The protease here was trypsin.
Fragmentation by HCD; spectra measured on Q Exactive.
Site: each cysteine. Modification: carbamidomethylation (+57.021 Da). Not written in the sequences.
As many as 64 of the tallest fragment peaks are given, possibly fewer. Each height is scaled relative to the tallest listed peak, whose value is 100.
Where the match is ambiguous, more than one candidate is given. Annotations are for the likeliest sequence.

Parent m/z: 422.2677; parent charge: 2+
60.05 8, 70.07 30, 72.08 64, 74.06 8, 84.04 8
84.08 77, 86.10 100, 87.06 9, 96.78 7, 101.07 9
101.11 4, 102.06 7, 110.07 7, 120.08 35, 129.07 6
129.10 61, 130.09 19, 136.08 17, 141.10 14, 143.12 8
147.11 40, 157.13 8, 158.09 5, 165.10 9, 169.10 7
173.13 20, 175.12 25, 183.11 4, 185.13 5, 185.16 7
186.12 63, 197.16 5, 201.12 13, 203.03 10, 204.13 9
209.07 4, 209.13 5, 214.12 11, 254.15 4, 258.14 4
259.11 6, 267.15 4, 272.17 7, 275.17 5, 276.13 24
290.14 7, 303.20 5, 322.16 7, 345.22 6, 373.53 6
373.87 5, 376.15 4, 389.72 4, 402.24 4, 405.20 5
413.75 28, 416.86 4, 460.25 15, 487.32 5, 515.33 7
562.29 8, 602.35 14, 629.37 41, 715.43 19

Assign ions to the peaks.
72.08 → immonium V
84.08 → immonium K-NH3
86.10 → immonium L/I
101.11 → a1
129.10 → y1-H2O
130.09 → y1-NH3
147.11 → y1
303.20 → y3
413.75 → precursor-NH3++
487.32 → y5
602.35 → y6
715.43 → y7

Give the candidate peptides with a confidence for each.
1. KLDLAGVK (confidence 0.99)

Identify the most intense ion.
Identity of m/z 86.10: immonium L/I - the immonium ion of leucine or isoleucine.

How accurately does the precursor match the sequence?
Using the theoretical m/z of 422.2686, one obtains an error of -2.0 ppm.

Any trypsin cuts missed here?
Missed sites: 1, after K1.